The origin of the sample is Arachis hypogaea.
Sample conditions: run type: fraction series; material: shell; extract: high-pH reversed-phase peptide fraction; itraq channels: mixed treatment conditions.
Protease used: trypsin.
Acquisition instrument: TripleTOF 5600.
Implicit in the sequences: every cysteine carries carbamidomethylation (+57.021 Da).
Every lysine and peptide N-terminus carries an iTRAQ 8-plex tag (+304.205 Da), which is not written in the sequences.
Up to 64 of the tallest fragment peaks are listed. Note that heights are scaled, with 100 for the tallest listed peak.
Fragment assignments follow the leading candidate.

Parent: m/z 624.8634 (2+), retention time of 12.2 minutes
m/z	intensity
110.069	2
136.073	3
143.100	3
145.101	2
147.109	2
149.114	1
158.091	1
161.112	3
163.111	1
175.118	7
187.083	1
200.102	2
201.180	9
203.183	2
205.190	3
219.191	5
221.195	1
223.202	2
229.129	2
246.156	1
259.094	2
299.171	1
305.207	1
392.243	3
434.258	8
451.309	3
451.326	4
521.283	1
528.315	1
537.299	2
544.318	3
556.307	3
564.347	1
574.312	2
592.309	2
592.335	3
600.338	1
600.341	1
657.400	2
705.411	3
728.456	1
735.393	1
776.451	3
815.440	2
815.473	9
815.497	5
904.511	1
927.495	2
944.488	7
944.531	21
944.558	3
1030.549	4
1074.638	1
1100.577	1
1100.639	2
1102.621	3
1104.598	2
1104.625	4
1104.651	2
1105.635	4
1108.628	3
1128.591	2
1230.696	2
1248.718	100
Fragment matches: 158.091 y1-NH3 | 175.118 y1 | 229.129 y2-NH3 | 246.156 y2 | 434.258 b1 | 521.283 b2 | 544.318 y5 | 574.312 b3-H2O | 592.335 b3 | 657.400 y6 | 705.411 b4 | 776.451 b5 | 815.473 y8 | 904.511 b6 | 1248.718 parent
Matches:
#1 ESAIAQVAR (confident, 99%)
Precursor error: -1.4 ppm
Precursor neutral mass: 1247.712 Da